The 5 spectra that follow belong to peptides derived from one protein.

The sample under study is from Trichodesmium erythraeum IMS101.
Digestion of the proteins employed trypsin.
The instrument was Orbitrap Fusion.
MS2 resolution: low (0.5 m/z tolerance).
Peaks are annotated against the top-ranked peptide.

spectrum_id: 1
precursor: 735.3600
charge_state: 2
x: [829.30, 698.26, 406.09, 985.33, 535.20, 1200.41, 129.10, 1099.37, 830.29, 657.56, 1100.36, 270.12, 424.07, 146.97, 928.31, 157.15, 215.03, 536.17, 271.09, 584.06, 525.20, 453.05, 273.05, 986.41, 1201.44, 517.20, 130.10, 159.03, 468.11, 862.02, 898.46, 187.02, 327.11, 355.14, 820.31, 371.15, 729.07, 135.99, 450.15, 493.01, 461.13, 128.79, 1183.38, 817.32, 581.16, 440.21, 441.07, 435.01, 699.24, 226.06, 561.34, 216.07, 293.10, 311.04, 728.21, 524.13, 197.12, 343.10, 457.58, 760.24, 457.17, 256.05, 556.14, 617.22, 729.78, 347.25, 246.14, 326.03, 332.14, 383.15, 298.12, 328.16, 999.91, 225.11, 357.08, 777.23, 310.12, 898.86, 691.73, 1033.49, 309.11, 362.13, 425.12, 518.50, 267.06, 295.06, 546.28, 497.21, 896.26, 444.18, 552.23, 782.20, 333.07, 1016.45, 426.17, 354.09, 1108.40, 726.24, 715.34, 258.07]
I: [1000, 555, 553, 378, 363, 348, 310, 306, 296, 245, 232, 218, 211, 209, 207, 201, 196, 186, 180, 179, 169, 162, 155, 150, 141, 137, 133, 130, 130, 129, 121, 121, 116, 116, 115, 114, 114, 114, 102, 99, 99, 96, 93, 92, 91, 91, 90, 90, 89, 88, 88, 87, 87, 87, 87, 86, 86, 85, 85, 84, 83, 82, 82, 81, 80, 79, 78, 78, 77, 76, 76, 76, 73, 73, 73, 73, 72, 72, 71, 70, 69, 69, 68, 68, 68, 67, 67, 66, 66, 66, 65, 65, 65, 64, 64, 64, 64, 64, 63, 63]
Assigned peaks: y1 (146.97), y2 (246.14), y3 (406.09), y4 (535.20), y5 (698.26), y6 (829.30), y7 (928.31), y8 (985.33), y9 (1099.37), y10 (1200.41), b3 (270.12), b4 (371.15), y10-17 (1183.38), b4-17 (354.09), b5-17 (468.11), b6-18 (524.13), b6-17 (525.20), a4 (343.10), a5 (457.17), a2 or y1-18 (129.10), prec-18(2+) (726.24), imm. Y (135.99), y5 isotope (699.24), y6 isotope (830.29), y8 isotope (986.41), y9 isotope (1100.36), y10 isotope (1201.44)
Top candidate: GVLTNGVMYEC[Carbamidomethyl]VK
Match confidence: confident, 99%
Alternative assignments: none found

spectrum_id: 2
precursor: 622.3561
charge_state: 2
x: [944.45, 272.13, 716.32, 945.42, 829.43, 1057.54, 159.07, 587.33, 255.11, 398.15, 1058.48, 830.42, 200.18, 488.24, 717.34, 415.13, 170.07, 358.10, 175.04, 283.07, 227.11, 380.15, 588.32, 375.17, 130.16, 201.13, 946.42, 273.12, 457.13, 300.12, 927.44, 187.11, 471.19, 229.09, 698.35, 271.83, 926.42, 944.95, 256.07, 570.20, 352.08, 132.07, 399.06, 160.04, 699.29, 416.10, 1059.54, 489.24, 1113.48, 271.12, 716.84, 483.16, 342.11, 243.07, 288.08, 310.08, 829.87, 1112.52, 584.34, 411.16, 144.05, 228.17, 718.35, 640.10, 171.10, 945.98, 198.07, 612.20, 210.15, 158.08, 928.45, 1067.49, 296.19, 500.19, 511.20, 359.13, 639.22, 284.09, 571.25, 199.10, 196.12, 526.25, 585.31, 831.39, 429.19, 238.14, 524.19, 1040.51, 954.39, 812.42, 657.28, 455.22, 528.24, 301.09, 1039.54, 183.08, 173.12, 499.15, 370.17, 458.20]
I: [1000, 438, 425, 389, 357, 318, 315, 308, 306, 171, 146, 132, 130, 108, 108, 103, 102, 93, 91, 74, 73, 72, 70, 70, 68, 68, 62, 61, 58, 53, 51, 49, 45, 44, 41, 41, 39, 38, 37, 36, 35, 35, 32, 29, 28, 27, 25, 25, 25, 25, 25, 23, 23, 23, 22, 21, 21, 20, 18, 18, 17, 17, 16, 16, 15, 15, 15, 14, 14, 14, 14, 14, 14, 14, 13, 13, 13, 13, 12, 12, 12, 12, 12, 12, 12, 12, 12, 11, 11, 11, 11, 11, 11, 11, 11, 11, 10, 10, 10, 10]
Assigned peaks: y1 (175.04), y2 (288.08), y3 (375.17), y4 (488.24), y5 (587.33), y6 (716.32), y7 (829.43), y8 (944.45), y9 (1057.54), b2 (300.12), b3 (415.13), y2-17 (271.12), y3-17 (358.10), y4-17 (471.19), y5-17 (570.20), y6-18 (698.35), y8-18 (926.42), y8-17 (927.44), b3-17 (398.15), a2 (272.13), y3-17 isotope (359.13), b3-17 isotope (399.06), b3 isotope (416.10), y4 isotope (489.24), y5-17 isotope (571.25), y5 isotope (588.32), y8-17 isotope (928.45), y9 isotope (1058.48)
Top candidate: WLDIEVLSLR
Match confidence: confident, 99%
Alternative assignments: none found

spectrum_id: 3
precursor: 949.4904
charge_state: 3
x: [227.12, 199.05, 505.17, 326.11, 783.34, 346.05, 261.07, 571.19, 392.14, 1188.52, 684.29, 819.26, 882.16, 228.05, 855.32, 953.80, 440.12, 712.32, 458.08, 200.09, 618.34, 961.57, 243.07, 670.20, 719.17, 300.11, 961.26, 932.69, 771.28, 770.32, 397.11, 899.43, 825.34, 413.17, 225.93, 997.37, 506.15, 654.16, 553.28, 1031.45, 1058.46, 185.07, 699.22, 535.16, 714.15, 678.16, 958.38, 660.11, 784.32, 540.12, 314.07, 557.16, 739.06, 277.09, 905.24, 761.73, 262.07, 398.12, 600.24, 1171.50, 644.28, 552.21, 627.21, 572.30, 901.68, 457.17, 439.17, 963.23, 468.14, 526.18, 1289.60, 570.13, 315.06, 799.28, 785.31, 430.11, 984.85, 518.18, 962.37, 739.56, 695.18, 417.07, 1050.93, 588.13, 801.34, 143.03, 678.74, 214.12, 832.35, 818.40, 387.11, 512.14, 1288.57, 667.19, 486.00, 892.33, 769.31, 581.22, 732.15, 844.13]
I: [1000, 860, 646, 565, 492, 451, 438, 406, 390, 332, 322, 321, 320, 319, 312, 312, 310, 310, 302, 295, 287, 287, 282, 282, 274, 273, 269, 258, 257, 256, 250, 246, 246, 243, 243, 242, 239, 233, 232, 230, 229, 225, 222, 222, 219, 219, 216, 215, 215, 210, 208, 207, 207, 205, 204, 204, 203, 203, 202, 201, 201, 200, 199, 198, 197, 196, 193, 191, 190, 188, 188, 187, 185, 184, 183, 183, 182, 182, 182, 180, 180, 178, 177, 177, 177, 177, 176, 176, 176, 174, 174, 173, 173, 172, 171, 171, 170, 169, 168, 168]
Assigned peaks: y2 (261.07), y3 (392.14), y4 (505.17), y5 (618.34), y8 (961.57), y10 (1188.52), y11(2+) (644.28), b2 (227.12), b3 (326.11), b4 (397.11), b5 (526.18), b7 (712.32), b8 (783.34), y2-18 (243.07), y5-18 (600.24), a2 (199.05), a7 (684.29), b22(2+) or y10-17 (1171.50), y4 isotope (506.15), b8 isotope (784.32), y8 isotope (962.37)
Top candidate: IIVAEADAVNFAC[Carbamidomethyl]NAVNINQTIIMNK
Match confidence: confident, 99%
Alternative assignments: none found

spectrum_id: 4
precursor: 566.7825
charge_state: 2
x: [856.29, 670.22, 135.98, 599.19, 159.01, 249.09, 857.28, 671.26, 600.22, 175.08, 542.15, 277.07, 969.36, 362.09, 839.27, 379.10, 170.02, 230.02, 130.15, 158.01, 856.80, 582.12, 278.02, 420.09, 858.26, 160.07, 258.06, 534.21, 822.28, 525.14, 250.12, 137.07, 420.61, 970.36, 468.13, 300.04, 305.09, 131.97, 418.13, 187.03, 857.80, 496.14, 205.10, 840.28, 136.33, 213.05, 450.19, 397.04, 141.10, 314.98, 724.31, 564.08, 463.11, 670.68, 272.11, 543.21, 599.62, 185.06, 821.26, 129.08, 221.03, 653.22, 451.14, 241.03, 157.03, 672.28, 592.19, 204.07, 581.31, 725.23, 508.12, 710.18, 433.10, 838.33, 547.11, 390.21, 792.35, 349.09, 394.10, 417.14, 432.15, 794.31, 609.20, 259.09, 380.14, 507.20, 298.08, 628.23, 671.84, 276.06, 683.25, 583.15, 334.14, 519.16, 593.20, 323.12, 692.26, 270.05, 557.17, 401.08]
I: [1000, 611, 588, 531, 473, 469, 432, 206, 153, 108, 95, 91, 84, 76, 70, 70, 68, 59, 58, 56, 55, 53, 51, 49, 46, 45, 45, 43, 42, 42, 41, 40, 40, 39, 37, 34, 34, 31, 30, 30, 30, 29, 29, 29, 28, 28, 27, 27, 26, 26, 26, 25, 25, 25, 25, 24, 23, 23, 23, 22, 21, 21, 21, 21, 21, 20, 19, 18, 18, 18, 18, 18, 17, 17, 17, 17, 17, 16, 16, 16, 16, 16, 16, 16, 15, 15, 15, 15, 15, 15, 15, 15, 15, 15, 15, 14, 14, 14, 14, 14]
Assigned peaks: y1 (175.08), y3 (379.10), y4 (542.15), y5 (599.19), y6 (670.22), y7 (856.29), y8 (969.36), b2 (277.07), b3 (463.11), b4 (534.21), y1-18 (157.03), y1-17 (158.01), y2-17 (305.09), y3-17 (362.09), y4-17 (525.14), y6-17 (653.22), y7-17 (839.27), a2 (249.09), imm. W (159.01), y3 isotope (380.14), y4 isotope (543.21), y7-17 isotope (840.28), y8 isotope (970.36)
Top candidate: YLWAGYGFR
Match confidence: confident, 99%
Alternative assignments: none found

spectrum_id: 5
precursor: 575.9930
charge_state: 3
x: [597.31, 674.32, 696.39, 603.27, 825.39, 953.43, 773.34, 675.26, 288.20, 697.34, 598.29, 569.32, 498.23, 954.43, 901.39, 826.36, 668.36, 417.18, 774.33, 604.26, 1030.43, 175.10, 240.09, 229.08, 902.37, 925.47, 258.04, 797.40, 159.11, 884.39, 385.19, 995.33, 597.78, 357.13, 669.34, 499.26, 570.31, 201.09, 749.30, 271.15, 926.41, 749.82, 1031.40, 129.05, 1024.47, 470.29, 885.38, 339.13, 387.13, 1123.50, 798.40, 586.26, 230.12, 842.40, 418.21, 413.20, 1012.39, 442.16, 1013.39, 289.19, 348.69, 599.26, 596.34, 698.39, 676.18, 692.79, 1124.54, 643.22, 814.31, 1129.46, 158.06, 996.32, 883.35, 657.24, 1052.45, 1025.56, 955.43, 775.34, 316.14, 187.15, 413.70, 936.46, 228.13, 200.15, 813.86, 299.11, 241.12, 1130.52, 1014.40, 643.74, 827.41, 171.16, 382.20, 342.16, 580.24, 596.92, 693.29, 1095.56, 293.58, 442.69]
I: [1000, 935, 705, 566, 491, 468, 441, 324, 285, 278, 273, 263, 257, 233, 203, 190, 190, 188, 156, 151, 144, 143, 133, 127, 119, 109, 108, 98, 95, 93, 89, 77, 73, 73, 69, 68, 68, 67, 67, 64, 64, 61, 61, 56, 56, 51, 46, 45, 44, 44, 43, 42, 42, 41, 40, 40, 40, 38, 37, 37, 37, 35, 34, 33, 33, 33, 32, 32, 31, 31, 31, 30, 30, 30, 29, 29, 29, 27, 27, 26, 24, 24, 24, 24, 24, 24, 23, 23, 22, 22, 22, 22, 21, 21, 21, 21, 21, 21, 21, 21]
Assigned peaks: y1 (175.10), y2 (288.20), y3 (417.18), y4 (603.27), y5 (674.32), y6 (773.34), y7 (901.39), y8 (1030.43), y9 (1129.46), b3 (385.19), b4 (498.23), b5 (597.31), b6 (696.39), b7 (825.39), b7(2+) (413.20), b8 (953.43), b9 (1052.45), b10 (1123.50), y1-17 (158.06), y2-17 (271.15), y4-17 (586.26), y5-17 (657.24), y7-17 (884.39), b5-17 (580.24), a2 (228.13), a3 (357.13), a5 (569.32), a6 (668.36), imm. W (159.11), y3 isotope (418.21), b4 isotope (499.26), y4 isotope (604.26), y5 isotope (675.26), b6 isotope (697.34), y6 isotope (774.33), b7 isotope (826.36), y7-17 isotope (885.38), y7 isotope (902.37), b8 isotope (954.43), y8 isotope (1031.40), b10 isotope (1124.54), y9 isotope (1130.52)
Top candidate: RVELVVEQVAWELR
Match confidence: confident, 99%
Alternative assignments: none found

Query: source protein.
ornithine cyclodeaminase (Tery_4659, Q10VU6).

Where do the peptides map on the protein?
YLWAGYGFR (131-139), WLDIEVLSLR (151-160), IIVAEADAVNFACNAVNINQTIIMNK (206-231), RVELVVEQVAWELR (469-482), GVLTNGVMYECVK (577-589).

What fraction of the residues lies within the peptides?
They cover 72 of 703 residues (10%).